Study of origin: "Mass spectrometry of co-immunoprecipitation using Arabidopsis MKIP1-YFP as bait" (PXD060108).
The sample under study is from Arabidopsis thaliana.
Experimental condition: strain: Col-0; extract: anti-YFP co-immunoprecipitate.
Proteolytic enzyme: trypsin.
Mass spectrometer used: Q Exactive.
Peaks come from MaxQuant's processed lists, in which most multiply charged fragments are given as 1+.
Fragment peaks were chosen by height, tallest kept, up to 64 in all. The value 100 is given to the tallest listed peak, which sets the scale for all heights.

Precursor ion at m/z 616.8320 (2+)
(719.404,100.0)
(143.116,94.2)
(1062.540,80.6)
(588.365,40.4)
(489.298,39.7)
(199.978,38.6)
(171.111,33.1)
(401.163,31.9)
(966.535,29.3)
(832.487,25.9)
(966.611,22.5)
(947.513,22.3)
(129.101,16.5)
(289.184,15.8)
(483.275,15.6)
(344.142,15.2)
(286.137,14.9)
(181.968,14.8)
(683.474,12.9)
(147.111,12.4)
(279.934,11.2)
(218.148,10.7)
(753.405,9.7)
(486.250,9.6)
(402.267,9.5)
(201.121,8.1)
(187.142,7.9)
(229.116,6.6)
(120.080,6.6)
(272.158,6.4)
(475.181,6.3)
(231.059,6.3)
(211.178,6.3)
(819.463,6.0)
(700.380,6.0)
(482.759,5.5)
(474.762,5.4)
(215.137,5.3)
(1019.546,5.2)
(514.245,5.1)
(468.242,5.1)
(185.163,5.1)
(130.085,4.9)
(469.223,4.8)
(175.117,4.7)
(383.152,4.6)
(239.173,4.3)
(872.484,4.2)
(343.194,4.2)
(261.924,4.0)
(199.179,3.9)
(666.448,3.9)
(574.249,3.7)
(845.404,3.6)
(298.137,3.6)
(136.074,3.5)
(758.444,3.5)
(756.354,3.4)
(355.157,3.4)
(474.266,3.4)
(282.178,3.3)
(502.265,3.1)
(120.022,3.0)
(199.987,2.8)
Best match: GIDDIMVSLAAK (prob. 0.99)
Modified residues: none | Calculated mass: 1231.6482 Da | Precursor neutral mass: 1231.649 Da
Assignments:
129.101  y1-H2O
130.085  y1-NH3
143.116  a2
147.111  y1
171.111  b2
201.121  y2-NH3
218.148  y2
229.116  internal ID
231.059  internal DD
272.158  y3-NH3
286.137  b3
289.184  y3
343.194  internal SLAA
344.142  internal IDD
383.152  b4-H2O
401.163  b4
402.267  y4
475.181  internal DDIM
486.250  a5
489.298  y5
514.245  b5
588.365  y6
719.404  y7
832.487  y8
947.513  y9
1062.540  y10